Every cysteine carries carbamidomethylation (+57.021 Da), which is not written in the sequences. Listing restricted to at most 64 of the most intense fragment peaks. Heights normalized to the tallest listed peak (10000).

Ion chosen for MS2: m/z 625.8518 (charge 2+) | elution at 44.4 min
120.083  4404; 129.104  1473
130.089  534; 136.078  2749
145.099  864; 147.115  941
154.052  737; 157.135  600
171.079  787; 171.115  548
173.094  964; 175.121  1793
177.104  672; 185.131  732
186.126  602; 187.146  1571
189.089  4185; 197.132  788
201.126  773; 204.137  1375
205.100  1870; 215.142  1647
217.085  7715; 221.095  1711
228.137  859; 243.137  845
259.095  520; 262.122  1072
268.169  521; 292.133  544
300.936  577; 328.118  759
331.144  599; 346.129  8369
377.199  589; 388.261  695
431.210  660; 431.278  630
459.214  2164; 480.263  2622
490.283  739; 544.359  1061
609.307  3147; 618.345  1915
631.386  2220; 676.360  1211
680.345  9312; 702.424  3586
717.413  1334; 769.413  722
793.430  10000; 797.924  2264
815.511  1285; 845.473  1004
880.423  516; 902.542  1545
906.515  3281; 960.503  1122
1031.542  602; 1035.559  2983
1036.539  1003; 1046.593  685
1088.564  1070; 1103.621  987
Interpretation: FGGSSLASGVQLK
ID confidence: secure
Modified residues: none | Elemental formula: C55H91N15O18 | Theoretical neutral mass: 1249.6667 Da | Mass error: +17.9 ppm | Bond coverage: 9 of 12 | Organism: Carnobacterium maltaromaticum | Neutral mass: 1249.689 Da
Peak annotations:
120.083  4404 = immonium F; 129.104  1473 = y1-H2O
130.089  534 = y1-NH3; 136.078  2749 = unknown
145.099  864 = unknown; 147.115  941 = y1
154.052  737 = unknown; 157.135  600 = unknown
171.079  787 = unknown; 171.115  548 = unknown
173.094  964 = unknown; 175.121  1793 = unknown
177.104  672 = a2; 185.131  732 = unknown
186.126  602 = unknown; 187.146  1571 = unknown
189.089  4185 = unknown; 197.132  788 = unknown
201.126  773 = unknown; 204.137  1375 = unknown
205.100  1870 = b2; 215.142  1647 = unknown
217.085  7715 = unknown; 221.095  1711 = unknown
228.137  859 = unknown; 243.137  845 = unknown
259.095  520 = unknown; 262.122  1072 = b3
268.169  521 = unknown; 292.133  544 = unknown
300.936  577 = unknown; 328.118  759 = unknown
331.144  599 = b4-H2O; 346.129  8369 = unknown
377.199  589 = unknown; 388.261  695 = y3
431.210  660 = unknown; 431.278  630 = unknown
459.214  2164 = unknown; 480.263  2622 = unknown
490.283  739 = unknown; 544.359  1061 = unknown
609.307  3147 = unknown; 618.345  1915 = unknown
631.386  2220 = y6; 676.360  1211 = unknown
680.345  9312 = unknown; 702.424  3586 = y7
717.413  1334 = unknown; 769.413  722 = unknown
793.430  10000 = unknown; 797.924  2264 = unknown
815.511  1285 = y8; 845.473  1004 = unknown
880.423  516 = unknown; 902.542  1545 = y9
906.515  3281 = unknown; 960.503  1122 = unknown
1031.542  602 = unknown; 1035.559  2983 = unknown
1036.539  1003 = unknown; 1046.593  685 = y11
1088.564  1070 = unknown; 1103.621  987 = y12

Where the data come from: The digest was prepared with trypsin. The fragmentation method was HCD, and the measurements were made on Q Exactive HF-X.